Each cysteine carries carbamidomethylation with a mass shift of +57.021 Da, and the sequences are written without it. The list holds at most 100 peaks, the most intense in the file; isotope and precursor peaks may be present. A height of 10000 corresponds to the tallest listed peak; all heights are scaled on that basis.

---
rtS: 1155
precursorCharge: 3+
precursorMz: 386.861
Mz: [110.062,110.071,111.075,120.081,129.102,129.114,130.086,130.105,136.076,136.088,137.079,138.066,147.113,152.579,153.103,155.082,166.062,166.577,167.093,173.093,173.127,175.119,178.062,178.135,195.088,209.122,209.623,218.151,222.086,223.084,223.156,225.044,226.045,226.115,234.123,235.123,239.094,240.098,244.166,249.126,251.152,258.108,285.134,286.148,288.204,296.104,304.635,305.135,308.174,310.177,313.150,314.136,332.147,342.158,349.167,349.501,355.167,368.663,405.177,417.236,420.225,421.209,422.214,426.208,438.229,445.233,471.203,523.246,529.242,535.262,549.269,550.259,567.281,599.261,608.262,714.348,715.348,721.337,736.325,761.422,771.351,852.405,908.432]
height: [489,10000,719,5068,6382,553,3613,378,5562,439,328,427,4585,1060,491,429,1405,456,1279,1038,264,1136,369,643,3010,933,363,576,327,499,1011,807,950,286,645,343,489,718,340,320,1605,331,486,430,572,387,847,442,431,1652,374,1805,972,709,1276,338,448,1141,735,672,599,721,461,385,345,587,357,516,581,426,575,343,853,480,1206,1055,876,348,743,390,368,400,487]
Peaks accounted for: imm(H) = 110.071, imm(H) 13C = 111.075, imm(F) = 120.081, y1-18 = 129.102, y1-17 = 130.086, y1-18 13C = 130.105, imm(Y) = 136.076, imm(Y) 13C = 137.079, y1 = 147.113, internal HG-28 = 167.093, internal HG = 195.088, a2 = 223.156, internal EQ-18 = 240.098, b2 = 251.152, internal EQ = 258.108, internal HF = 285.134, b3 = 308.174, y2 = 310.177, internal HGH = 332.147, internal GHF = 342.158, y5-17^2 = 349.167, internal FEQ = 405.177, a4 = 417.236, y3-18 = 420.225, y3-17 = 421.209, y6^2 = 426.208, y3 = 438.229, b4 = 445.233, internal GHFE = 471.203, y8^2 = 523.246, y4-18 = 549.269, y4-17 = 550.259, y4 = 567.281, y5 = 714.348, y5 13C = 715.348, b6 = 721.337, y7 = 908.432
Best match: LHGHFEQYK
Match probability: 0.99
Mods: none; Share of listed intensity explained: 68%; Order not shown by the fragments: none

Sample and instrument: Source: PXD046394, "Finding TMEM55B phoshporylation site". The sample is from Homo sapiens. Experimental condition: strain: U2OS; material: cells; genotype: TMEM55B wild type-GFP expression (adenovirus); treatment: sodium arsenite; dose: 300 µM; time: 2 h; extract: GFP pull-down, gel band, chymotrypsin digest. Which instrument and fragmentation? Orbitrap Fusion Lumos and HCD.